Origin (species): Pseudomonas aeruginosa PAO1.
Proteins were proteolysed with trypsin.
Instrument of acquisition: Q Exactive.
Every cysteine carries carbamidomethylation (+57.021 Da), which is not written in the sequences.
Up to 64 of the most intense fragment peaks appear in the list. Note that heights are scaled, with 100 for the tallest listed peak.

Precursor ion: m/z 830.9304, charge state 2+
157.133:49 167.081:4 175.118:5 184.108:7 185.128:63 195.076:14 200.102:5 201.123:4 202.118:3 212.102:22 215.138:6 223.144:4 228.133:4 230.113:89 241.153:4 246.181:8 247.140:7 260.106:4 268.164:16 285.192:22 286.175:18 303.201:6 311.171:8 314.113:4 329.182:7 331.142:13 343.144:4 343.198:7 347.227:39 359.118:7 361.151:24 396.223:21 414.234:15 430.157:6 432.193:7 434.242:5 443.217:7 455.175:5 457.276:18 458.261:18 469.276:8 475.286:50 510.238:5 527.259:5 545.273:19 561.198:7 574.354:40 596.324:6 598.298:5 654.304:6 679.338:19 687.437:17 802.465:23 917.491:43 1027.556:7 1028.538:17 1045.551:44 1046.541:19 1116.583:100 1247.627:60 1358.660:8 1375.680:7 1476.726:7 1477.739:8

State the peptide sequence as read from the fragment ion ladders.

In neutral form, the 2+ precursor at m/z 830.9304 has a mass of 1659.846 Da.

y-ion ladder, read starting at the C-terminus, from H2O plus a proton (19.018):
y2 246.181: +227.163 = a gap that fits K + V (order open)
y3 347.227: +101.046 = T
y4 475.286: +128.059 = Q
y5 574.354: +99.068 = V
y6 687.437: +113.083 = L/I
y7 802.465: +115.028 = D
y8 917.491: +115.026 = D
y9 1045.551: +128.060 = Q
y10 1116.583: +71.032 = A
y11 1247.627: +131.044 = M
y12 1375.680: +128.053 = Q
y13 1476.726: +101.046 = T
Intact peptide (MH+) less the final y ion: 184.13 = a gap that fits A + L/I (order open)

Series: b; read from: N-terminus; start: a proton (1.007):
b2 185.128: +184.121 = a gap that fits A + L/I (order open)
b3 286.175: +101.047 = T
b4 414.234: +128.059 = Q
b5 545.273: +131.039 = M

Partial sequence: {184.121}TQMAQDDLVQT{227.163}. Read L as L or I.

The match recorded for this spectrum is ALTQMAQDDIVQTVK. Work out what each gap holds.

AL accounts for the 184.121 gap (calc. 184.121).
VK accounts for the 227.163 gap (calc. 227.163).
Total: 1659.850 Da calculated, 1659.846 Da from the precursor.

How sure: confident, 99%
Fragment matches: 157.133 -> a2, 185.128 -> b2, 200.102 -> internal-AQ, 201.123 -> internal-TV, 202.118 -> internal-TQ-CO, 212.102 -> internal-TQ-H2O, 215.138 -> internal-LT, 228.133 -> internal-VQ, 230.113 -> internal-TQ, 246.181 -> y2, 260.106 -> internal-QM, 268.164 -> b3-H2O, 286.175 -> b3, 311.171 -> internal-VQT-H2O, 329.182 -> internal-VQT, 331.142 -> internal-QMA, 343.144 -> internal-TQM-H2O, 343.198 -> internal-LTQ, 347.227 -> y3, 359.118 -> internal-QDD, 361.151 -> internal-TQM, 396.223 -> b4-H2O, 414.234 -> b4, 430.157 -> internal-AQDD, 432.193 -> internal-TQMA, 457.276 -> y4-H2O, 458.261 -> y4-NH3, 475.286 -> y4, 527.259 -> b5-H2O, 545.273 -> b5, 574.354 -> y5, 598.298 -> b6-H2O, 679.338 -> y12-H2O++, 687.437 -> y6, 802.465 -> y7, 917.491 -> y8, 1045.551 -> y9, 1116.583 -> y10, 1247.627 -> y11, 1358.660 -> y12-NH3, 1375.680 -> y12, 1476.726 -> y13, 1477.739 -> y13 13C